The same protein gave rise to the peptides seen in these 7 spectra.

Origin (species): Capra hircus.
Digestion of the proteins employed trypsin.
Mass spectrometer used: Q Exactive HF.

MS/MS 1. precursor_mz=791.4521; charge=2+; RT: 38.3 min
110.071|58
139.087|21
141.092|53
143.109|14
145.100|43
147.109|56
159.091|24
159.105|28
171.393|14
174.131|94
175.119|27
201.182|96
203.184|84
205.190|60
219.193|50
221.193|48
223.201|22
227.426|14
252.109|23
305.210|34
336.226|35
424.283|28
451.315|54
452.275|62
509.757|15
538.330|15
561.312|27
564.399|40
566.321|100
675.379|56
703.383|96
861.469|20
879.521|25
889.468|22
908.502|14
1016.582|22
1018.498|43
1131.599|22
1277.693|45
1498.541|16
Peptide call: [+304.2054]-FNHWELK[+304.2054] (0.99)
Assignments: {"110.07": "immonium H", "159.09": "immonium W", "252.11": "internal NH", "305.21": "intact tag", "424.28": "a1", "451.32": "y1", "452.28": "b1", "509.76": "b5(2+)", "538.33": "a2", "564.40": "y2", "566.32": "b2", "675.38": "a3", "703.38": "b3", "861.47": "a4", "879.52": "y4", "889.47": "b4", "1016.58": "y5", "1018.50": "b5", "1131.60": "b6"}

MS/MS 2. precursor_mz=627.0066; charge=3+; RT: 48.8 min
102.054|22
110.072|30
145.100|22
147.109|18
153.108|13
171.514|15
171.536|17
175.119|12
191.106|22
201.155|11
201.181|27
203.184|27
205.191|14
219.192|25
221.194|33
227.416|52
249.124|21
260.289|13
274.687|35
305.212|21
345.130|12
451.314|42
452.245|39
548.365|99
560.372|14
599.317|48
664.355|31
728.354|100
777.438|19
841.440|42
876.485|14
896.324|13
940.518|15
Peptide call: [+304.2054]-M[+15.9949]FEIVFEDPK[+304.2054] (0.99)
Assignments: {"102.05": "immonium E", "274.69": "y2(2+)", "305.21": "intact tag", "451.31": "y1", "452.25": "b1", "548.37": "y2", "599.32": "b2", "664.36": "b3-64", "728.35": "b3", "777.44": "b4-64", "841.44": "b4", "940.52": "b5"}

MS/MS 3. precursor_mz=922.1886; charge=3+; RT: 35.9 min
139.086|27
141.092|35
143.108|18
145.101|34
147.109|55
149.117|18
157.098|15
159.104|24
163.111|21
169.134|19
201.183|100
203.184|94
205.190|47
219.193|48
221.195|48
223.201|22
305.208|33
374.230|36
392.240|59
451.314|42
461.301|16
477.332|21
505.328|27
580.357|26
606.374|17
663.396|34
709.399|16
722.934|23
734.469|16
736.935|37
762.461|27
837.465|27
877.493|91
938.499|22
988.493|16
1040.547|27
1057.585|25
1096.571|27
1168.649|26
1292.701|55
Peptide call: [+304.2054]-SLTGVDYK[+304.2054]PVSATGAEEK[+304.2054] (0.99)
Assignments: {"157.10": "internal GV", "305.21": "intact tag", "392.24": "b1", "451.31": "y1", "477.33": "a2", "505.33": "b2", "580.36": "y2", "606.37": "b3", "663.40": "b4", "709.40": "y3", "734.47": "a5", "736.94": "b8(2+)", "762.46": "b5", "837.47": "y5", "877.49": "b6", "938.50": "y6", "1040.55": "b7", "1096.57": "y8", "1292.70": "y10"}

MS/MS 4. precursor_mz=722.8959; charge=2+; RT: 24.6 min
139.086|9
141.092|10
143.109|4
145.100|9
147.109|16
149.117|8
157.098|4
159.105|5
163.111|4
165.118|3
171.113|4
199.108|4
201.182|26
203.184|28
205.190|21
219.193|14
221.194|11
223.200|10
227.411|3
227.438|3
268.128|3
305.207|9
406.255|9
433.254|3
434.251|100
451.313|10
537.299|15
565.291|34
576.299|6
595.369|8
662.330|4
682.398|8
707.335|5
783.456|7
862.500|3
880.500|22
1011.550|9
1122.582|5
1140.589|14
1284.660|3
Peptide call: [+304.2054]-EMPTSGSK[+304.2054] (0.99)
Assignments: {"171.11": "internal PT-28", "199.11": "internal PT", "406.26": "a1", "434.25": "b1", "451.31": "y1", "537.30": "a2", "565.29": "b2", "595.37": "y3", "682.40": "y4", "783.46": "y5", "862.50": "y6-18", "880.50": "y6", "1011.55": "y7"}

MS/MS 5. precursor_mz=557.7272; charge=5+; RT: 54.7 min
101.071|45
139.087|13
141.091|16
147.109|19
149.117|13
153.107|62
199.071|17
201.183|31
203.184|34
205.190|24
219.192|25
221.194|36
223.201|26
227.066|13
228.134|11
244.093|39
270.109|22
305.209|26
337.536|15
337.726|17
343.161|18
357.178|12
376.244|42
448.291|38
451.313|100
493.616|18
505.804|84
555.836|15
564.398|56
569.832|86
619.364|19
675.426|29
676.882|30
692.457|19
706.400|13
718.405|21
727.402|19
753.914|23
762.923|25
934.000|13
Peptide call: [+304.2054]-ASK[+304.2054]DQVDTAVQDLLQLK[+304.2054] (0.99)
Assignments: {"101.07": "immonium Q", "228.13": "internal QV", "244.09": "internal DQ", "305.21": "intact tag", "376.24": "b1", "448.29": "b3(2+)", "451.31": "y1", "505.80": "b4(2+)", "564.40": "y2", "569.83": "b5(2+)", "619.36": "b6(2+)", "675.43": "y3-17", "676.88": "b7(2+)", "692.46": "y3", "718.41": "b8-18(2+)", "727.40": "b8(2+)", "753.91": "b9-18(2+)", "762.92": "b9(2+)", "934.00": "b12(2+)"}

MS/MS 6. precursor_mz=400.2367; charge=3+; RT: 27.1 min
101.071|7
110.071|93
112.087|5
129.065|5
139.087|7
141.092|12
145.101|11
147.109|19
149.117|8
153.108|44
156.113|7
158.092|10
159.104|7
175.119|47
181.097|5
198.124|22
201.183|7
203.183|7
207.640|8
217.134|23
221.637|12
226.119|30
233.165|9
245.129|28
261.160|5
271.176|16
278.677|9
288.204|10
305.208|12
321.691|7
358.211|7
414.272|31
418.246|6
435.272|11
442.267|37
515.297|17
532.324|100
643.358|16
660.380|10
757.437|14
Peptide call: [+304.2054]-HPQPFLR (0.99)
Assignments: {"101.07": "immonium Q", "110.07": "immonium H", "112.09": "immonium R-17", "158.09": "y1-17", "175.12": "y1", "198.12": "internal PQ-28", "217.13": "internal PF-28", "221.64": "b1(2+)", "226.12": "internal PQ", "245.13": "internal PF", "261.16": "b2-18(2+)", "271.18": "y2-17", "288.20": "y2", "358.21": "internal PFL", "414.27": "a1", "418.25": "y3-17", "435.27": "y3", "442.27": "b1", "515.30": "y4-17", "532.32": "y4", "643.36": "y5-17", "660.38": "y5", "757.44": "y6"}

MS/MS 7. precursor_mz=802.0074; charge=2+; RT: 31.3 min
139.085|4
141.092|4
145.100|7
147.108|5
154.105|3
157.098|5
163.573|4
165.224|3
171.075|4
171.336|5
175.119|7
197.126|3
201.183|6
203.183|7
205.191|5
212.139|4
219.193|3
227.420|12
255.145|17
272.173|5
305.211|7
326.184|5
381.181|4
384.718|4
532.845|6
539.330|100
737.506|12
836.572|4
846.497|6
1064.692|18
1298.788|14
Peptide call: [+304.2054]-K[+304.2054]VIDPVAPR (0.98)
Assignments: {"175.12": "y1", "255.15": "y2-17", "272.17": "y2", "305.21": "intact tag", "326.18": "y3-17", "532.85": "b4(2+)", "539.33": "y5", "737.51": "b1", "836.57": "b2", "1064.69": "b4"}

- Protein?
  Bifunctional glutamate/proline--tRNA ligase (EPRS1, A0A452FIH7).